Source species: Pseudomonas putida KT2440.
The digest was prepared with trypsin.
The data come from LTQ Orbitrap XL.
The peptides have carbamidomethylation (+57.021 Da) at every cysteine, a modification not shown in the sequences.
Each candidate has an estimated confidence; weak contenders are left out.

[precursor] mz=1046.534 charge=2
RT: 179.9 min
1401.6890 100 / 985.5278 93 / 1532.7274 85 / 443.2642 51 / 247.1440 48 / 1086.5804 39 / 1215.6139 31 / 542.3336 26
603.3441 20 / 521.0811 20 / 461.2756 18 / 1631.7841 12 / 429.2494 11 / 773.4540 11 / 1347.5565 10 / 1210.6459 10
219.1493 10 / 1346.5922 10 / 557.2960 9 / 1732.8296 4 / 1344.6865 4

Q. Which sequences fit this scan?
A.
- VFITVMGEETPDAVQQSLK (confidence 99%)

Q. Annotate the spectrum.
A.
  219.1493 a2
  247.1440 b2
  443.2642 b4-H2O
  461.2756 b4
  542.3336 b5-H2O
  603.3441 y5
  773.4540 y7
  985.5278 y9
  1086.5804 y10
  1215.6139 y11
  1344.6865 y12
  1401.6890 y13
  1532.7274 y14
  1631.7841 y15
  1732.8296 y16

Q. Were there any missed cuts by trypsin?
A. No.

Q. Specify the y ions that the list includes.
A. y5, y7, y9, y10, y11, y12, y13, y14, y15 and y16.

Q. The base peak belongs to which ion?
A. The peak at m/z 1401.6890 comes from y13, that is, the last 13 residues (GEETPDAVQQSLK), charge 1+.

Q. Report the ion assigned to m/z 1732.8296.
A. m/z 1732.8296, ion y16, the last 16 residues (TVMGEETPDAVQQSLK), charge 1+.